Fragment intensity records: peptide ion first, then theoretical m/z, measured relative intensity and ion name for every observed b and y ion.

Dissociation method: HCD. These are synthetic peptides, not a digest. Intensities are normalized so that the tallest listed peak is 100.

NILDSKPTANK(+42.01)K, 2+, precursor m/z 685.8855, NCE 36
147.113,5 <y_1>
228.134,60 <b_2>
341.218,5 <b_3>
431.261,15 <y_3>
502.298,6 <y_4>
572.322,18 <y_10 2+>
700.399,100 <y_6>
915.526,21 <y_8>
1030.553,29 <y_9>
1143.637,35 <y_10>

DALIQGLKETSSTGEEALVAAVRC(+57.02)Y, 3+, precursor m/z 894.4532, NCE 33
182.081,3 <y_1>
187.071,23 <b_2>
300.155,70 <b_3>
342.112,20 <y_2>
413.239,28 <b_4>
498.213,30 <y_3>
535.298,1 <b_10 2+>
541.298,7 <b_5>
576.298,3 <y_10 2+>
597.281,32 <y_4>
668.318,57 <y_5>
669.330,15 <y_12 2+>
672.854,2 <b_13 2+>
701.365,2 <b_14 2+>
711.404,8 <b_7>
739.356,100 <y_6>
765.886,9 <b_15 2+>
830.407,12 <b_16 2+>
838.424,72 <y_7>
857.409,4 <y_16 2+>
865.926,12 <b_17 2+>
922.468,2 <b_18 2+>
951.508,25 <y_8>
968.541,4 <b_9>
985.978,1 <y_18 2+>
1022.545,13 <y_9>
1069.589,7 <b_10>
1151.588,6 <y_10>
1156.621,5 <b_11>
1170.624,6 <b_23 2+>
1243.653,2 <b_12>
1337.652,2 <y_12>
1344.701,2 <b_13>

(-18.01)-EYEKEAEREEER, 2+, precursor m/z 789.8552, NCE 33
175.119,100 <y_1>
304.162,36 <y_2>
433.204,17 <y_3>
459.717,25 <y_7 2+>
524.239,5 <y_8 2+>
562.247,17 <y_4>
588.286,63 <y_9 2+>
661.283,32 <b_5>
702.799,8 <b_11 2+>
718.348,15 <y_5>
861.362,6 <b_7>
918.428,11 <y_7>
1017.464,6 <b_8>
1146.506,10 <b_9>
1275.549,26 <b_10>
1404.591,43 <b_11>

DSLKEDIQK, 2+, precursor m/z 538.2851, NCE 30
147.113,95 <y_1>
203.066,23 <b_2>
275.171,29 <y_2>
380.714,29 <y_6 2+>
388.255,40 <y_3>
437.256,49 <y_7 2+>
480.772,55 <y_8 2+>
503.282,19 <y_4>
573.288,13 <b_5>
632.325,77 <y_5>
688.315,78 <b_6>
760.420,100 <y_6>
801.399,53 <b_7>
873.504,11 <y_7>
929.457,19 <b_8>

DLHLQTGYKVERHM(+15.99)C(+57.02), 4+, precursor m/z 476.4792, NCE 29
179.048,66 <y_1>
229.118,12 <b_2>
304.164,6 <b_5 2+>
310.126,6 <y_4 2+>
326.084,19 <y_2>
366.177,41 <b_3>
380.176,7 <y_8 3+>
399.183,9 <y_9 3+>
424.181,10 <y_6 2+>
432.866,7 <y_10 3+>
463.143,4 <y_3>
479.261,15 <b_4>
488.229,29 <y_7 2+>
513.247,18 <y_12 3+>
526.611,19 <b_13 3+>
558.933,100 <y_13 3+>
569.760,19 <y_8 2+>
575.623,12 <b_14 3+>
596.628,4 <y_14 3+>
598.271,40 <y_9 2+>
607.320,24 <b_5>
619.244,6 <y_4>
648.795,53 <y_10 2+>
712.824,10 <y_11 2+>
748.286,6 <y_5>
769.366,10 <y_12 2+>
847.355,9 <y_6>

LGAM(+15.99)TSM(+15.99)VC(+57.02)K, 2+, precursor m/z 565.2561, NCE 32
147.113,25 <y_1>
171.113,67 <b_2>
242.150,46 <b_3>
307.143,56 <y_2>
371.167,1 <y_6 2+>
389.185,17 <b_4>
406.212,18 <y_3>
444.685,28 <y_7 2+>
480.203,16 <y_8 2+>
490.233,2 <b_5>
508.714,9 <y_9 2+>
553.247,14 <y_4>
577.265,3 <b_6>
640.279,48 <y_5>
724.300,8 <b_7>
741.327,100 <y_6>
823.369,3 <b_8>
888.362,38 <y_7>
959.399,18 <y_8>
983.399,2 <b_9>
1016.421,58 <y_9>

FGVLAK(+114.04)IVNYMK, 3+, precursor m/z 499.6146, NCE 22
147.113,21 <y_1>
205.097,30 <b_2>
304.166,30 <b_3>
327.668,15 <y_5 2+>
365.716,18 <b_6 2+>
422.258,17 <b_7 2+>
471.792,12 <b_8 2+>
488.287,20 <b_5>
505.279,20 <y_7 2+>
540.797,48 <y_8 2+>
555.260,67 <y_4>
597.339,57 <y_9 2+>
646.873,39 <y_10 2+>
654.328,100 <y_5>
675.384,72 <y_11 2+>
730.425,33 <b_6>
767.412,44 <y_6>
843.509,30 <b_7>

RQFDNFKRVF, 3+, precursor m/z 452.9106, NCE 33
166.086,13 <y_1>
265.155,2 <y_2>
274.135,2 <b_4 2+>
275.179,6 <y_4 2+>
285.167,48 <b_2>
348.713,17 <y_5 2+>
405.735,10 <y_6 2+>
421.256,40 <y_3>
432.235,28 <b_3>
463.248,1 <y_7 2+>
546.789,6 <b_8 2+>
547.262,100 <b_4>
549.351,88 <y_4>
661.305,46 <b_5>
696.419,37 <y_5>
808.374,5 <b_6>
810.462,9 <y_6>
925.489,3 <y_7>
936.469,2 <b_7>

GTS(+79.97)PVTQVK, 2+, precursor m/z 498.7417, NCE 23
147.113,16 <y_1>
159.076,21 <b_2>
246.181,7 <y_2>
326.075,45 <b_3>
336.208,25 <y_6 2+>
374.240,7 <y_3>
419.707,9 <y_7 2+>
470.231,6 <y_8 2+>
475.287,28 <y_4>
522.196,5 <b_5>
574.356,13 <y_5>
671.409,100 <y_6>
838.407,22 <y_7>
850.371,4 <b_8>

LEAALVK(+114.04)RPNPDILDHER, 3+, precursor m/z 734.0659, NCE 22
243.134,43 <b_2>
314.171,21 <b_3>
385.208,25 <b_4>
441.220,12 <y_3>
497.751,8 <y_8 2+>
498.292,18 <b_5>
597.361,12 <b_6>
669.331,6 <y_5>
681.350,20 <y_11 2+>
782.416,8 <y_6>
802.419,74 <y_12 2+>
839.499,9 <b_7>
851.953,70 <y_13 2+>
880.489,11 <b_15 2+>
908.495,64 <y_14 2+>
944.013,46 <y_15 2+>
979.532,100 <y_16 2+>
994.495,7 <y_8>
1044.053,16 <y_17 2+>
1205.591,6 <y_10>